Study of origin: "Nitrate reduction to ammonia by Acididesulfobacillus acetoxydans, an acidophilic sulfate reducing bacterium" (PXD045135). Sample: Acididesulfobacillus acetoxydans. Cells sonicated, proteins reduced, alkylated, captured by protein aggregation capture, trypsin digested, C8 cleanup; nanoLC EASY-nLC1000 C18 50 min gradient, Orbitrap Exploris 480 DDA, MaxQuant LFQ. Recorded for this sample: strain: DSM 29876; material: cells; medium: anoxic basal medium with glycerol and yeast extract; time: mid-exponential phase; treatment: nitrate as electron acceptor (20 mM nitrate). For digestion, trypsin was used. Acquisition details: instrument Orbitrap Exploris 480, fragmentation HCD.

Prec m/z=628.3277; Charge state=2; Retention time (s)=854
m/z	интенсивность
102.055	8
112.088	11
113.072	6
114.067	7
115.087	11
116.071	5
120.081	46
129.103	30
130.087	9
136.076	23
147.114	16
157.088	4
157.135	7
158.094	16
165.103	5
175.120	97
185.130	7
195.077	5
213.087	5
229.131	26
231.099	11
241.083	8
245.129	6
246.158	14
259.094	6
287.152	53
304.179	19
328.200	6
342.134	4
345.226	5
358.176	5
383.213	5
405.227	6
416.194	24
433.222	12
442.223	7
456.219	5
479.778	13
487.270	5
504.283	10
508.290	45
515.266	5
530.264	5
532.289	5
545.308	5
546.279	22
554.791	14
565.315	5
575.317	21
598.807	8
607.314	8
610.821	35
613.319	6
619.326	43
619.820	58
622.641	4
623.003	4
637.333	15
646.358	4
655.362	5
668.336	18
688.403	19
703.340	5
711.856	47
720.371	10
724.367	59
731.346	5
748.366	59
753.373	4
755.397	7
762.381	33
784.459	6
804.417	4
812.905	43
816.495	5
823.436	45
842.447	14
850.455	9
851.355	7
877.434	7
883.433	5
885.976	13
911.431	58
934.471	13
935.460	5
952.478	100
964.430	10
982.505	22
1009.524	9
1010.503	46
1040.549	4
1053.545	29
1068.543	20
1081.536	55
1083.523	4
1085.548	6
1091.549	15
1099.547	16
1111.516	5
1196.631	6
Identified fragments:
immonium E: 102.055
immonium R-NH3: 112.088
immonium F: 120.081
immonium Y: 136.076
y1-NH3: 158.094
y1: 175.120
y2-NH3: 229.131
y2: 246.158
b2-NH3: 287.152
b2: 304.179
y3-NH3: 328.200
y3: 345.226
a3: 405.227
b3-NH3: 416.194
b3: 433.222
b7++: 456.219
y4: 508.290
b4-NH3: 515.266
b4: 532.289
y9-NH3++: 546.279
y9++: 554.791
b5: 619.326
prec-NH3++: 619.820
y5: 637.333
a6: 720.371
y6: 724.367
b6-NH3: 731.346
b6: 748.366
y7: 823.436
a7: 883.433
b7: 911.431
y8-H2O: 934.471
y8-NH3: 935.460
y8: 952.478
a8: 982.505
b8: 1010.503
a9: 1053.545
b9: 1081.536
y9-NH3: 1091.549
Potential peptides: {"FREVSEYVAR": "confident"}
Modified residues: none; Elemental formula: C56H86N16O17; Precursor error: +4.1 ppm; Bond coverage: 9 of 9; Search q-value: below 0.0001; From protein: 2-isopropylmalate synthase 2 (DEACI_2848, A0A8S0VXX2); Taxon: Acididesulfobacillus acetoxydans; Order taken from the database: none
Likely also present: LAEVRGESPEKIASQAAK, 3+, precursor 628.68. Ions: y1 147.114, b2 185.130, y5 504.283, y6 575.317, y7 688.403, y8 816.495, b8 842.447, b10 1068.543, b11 1196.631